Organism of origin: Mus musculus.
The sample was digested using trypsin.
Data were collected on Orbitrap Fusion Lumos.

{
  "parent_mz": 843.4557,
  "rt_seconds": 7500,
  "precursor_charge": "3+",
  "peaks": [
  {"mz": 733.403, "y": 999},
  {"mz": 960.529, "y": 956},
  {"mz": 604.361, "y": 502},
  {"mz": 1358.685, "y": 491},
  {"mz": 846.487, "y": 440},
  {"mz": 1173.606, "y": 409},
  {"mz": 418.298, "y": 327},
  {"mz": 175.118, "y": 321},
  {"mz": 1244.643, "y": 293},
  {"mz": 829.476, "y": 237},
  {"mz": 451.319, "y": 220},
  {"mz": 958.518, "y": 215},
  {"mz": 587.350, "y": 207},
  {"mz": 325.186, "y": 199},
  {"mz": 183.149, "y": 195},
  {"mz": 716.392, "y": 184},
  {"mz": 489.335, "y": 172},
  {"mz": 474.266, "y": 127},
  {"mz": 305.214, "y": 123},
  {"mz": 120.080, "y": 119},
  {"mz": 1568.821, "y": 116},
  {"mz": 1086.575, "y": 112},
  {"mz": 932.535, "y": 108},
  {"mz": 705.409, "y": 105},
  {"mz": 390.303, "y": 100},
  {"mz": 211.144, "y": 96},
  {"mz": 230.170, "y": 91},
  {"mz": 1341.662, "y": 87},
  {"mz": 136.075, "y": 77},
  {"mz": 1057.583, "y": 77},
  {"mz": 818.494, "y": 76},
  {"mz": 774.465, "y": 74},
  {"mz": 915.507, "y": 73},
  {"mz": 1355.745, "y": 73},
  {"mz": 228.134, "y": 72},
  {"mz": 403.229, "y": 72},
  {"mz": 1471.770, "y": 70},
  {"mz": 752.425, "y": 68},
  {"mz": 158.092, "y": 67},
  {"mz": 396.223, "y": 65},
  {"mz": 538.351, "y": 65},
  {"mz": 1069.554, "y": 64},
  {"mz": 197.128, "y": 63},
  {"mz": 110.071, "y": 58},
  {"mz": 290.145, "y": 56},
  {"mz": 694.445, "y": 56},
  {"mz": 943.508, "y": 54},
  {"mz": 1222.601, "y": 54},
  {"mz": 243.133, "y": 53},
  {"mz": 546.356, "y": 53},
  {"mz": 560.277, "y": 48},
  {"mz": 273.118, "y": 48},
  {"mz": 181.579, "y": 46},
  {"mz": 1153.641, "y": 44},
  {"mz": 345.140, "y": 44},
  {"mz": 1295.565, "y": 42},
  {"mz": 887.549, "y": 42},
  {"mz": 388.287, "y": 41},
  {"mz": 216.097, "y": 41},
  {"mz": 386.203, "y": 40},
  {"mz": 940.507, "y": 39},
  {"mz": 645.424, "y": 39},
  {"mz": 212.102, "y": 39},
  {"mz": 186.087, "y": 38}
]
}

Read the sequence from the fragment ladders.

Neutral mass 2527.345 Da (precursor m/z 843.4557, 3+).

Series: y; read from: C-terminus; start: water plus a proton (19.018):
y1 175.118: +156.100 = R
y2 290.145: +115.027 = D
y3 403.229: +113.084 = L/I
y4 474.266: +71.037 = A
y5 587.350: +113.084 = L/I
y6 716.392: +129.042 = E
y7 829.476: +113.084 = L/I
y8 958.518: +129.042 = E
y9 1086.575: +128.057 = Q
y10 1173.606: +87.031 = S
y11 1244.643: +71.037 = A
y12 1358.685: +114.042 = N
y13 1471.770: +113.085 = L/I
y14 1568.821: +97.051 = P
Taking the last y ion from MH+ leaves 959.53 = an unread stretch

With a proton (1.007) as the starting point, the b ladder from the N-terminus reads:
b1 418.298: +417.291 = L/I with the terminal +304.21
b2 489.335: +71.037 = A
b3 604.361: +115.026 = D
b4 733.403: +129.042 = E
b5 846.487: +113.084 = L/I
b6 960.529: +114.042 = N
b7 1057.583: +97.054 = P
b(n) 1355.745: +298.162 = an unread stretch

The matched sequence, [TMTpro]-LADELNPLNASQEIELALDR, has a theoretical mass of 2527.345 Da. Note that the steps do not separate L from I.

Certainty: secure
Fragment annotation: 175.118 (y1) | 290.145 (y2) | 403.229 (y3) | 474.266 (y4) | 587.350 (y5) | 716.392 (y6) | 829.476 (y7) | 958.518 (y8) | 1086.575 (y9) | 1173.606 (y10) | 1244.643 (y11) | 1358.685 (y12) | 1471.770 (y13) | 1568.821 (y14) | 418.298 (b1) | 489.335 (b2) | 604.361 (b3) | 733.403 (b4) | 846.487 (b5) | 960.529 (b6) | 1057.583 (b7) | 1355.745 (b10) | 158.092 (y1-NH3) | 273.118 (y2-NH3) | 386.203 (y3-NH3) | 940.507 (y8-H2O) | 1069.554 (y9-NH3) | 1341.662 (y12-NH3) | 943.508 (b6-NH3) | 1153.641 (b8-NH3) | 390.303 (a1) | 705.409 (a4) | 818.494 (a5) | 932.535 (a6) | 183.149 (internal PL-CO) | 186.087 (internal NA) | 211.144 (internal PL) | 212.102 (internal NP) | 216.097 (internal SQ) | 228.134 (internal LN) | 243.133 (internal EL) | 325.186 (internal LNP) | 345.140 (internal SQE) | 396.223 (internal PLNA) | 305.214 (tag ion)